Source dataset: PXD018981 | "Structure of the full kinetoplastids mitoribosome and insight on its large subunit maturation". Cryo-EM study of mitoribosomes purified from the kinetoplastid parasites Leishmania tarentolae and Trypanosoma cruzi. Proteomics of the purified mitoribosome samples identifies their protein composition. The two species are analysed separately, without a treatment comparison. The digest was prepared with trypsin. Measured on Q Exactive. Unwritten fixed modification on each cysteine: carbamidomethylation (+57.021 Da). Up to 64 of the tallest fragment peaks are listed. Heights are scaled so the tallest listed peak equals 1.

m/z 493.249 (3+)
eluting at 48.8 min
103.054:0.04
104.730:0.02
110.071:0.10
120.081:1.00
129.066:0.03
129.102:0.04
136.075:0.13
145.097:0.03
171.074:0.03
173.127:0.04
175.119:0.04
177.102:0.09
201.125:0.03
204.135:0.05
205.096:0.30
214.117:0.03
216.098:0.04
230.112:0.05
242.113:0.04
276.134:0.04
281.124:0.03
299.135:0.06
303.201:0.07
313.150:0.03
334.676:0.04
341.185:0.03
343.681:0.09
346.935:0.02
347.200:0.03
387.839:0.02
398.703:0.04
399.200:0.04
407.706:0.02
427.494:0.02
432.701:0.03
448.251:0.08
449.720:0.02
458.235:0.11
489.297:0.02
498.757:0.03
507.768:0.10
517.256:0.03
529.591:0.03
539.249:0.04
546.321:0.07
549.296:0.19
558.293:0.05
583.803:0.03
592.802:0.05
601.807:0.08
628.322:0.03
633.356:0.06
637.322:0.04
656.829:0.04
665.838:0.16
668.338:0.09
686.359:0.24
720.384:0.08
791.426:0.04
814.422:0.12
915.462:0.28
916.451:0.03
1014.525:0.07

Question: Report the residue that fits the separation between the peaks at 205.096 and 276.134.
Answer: Delta = 71.038; match: alanine (A) (residue mass 71.037).

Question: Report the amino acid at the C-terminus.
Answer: Residue: arginine (R).

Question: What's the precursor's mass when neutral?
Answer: 1476.725 Da = 3 × (m/z − 1.00728).

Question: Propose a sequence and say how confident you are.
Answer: FGASTVTQHTTTAR (99%)

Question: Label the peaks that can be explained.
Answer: 175.119 = y1 | 347.200 = y3 | 448.251 = y4 | 549.296 = y5 | 686.359 = y6 | 343.681 = y6^2 | 814.422 = y7 | 407.706 = y7^2 | 915.462 = y8 | 458.235 = y8^2 | 1014.525 = y9 | 507.768 = y9^2 | 558.293 = y10^2 | 601.807 = y11^2 | 637.322 = y12^2 | 665.838 = y13^2 | 205.096 = b2 | 276.134 = b3 | 668.338 = y6-18 | 334.676 = y6-18^2 | 398.703 = y7-18^2 | 399.200 = y7-17^2 | 449.720 = y8-17^2 | 498.757 = y9-18^2 | 592.802 = y11-18^2 | 628.322 = y12-18^2 | 656.829 = y13-18^2 | 177.102 = a2 | 129.066 = int(GA) | 216.098 = int(GAS) | 230.112 = int(TQ) | 110.071 = imm(H) | 120.081 = imm(F)
Probable second peptide in the scan: VNTATAGAASSGSVVGK, charge 3, m/z 492.93; its peaks: 204.135 = y2 | 214.117 = b2 | 303.201 = y3 | 546.321 = y6 | 633.356 = y7 | 720.384 = y8 | 791.426 = y9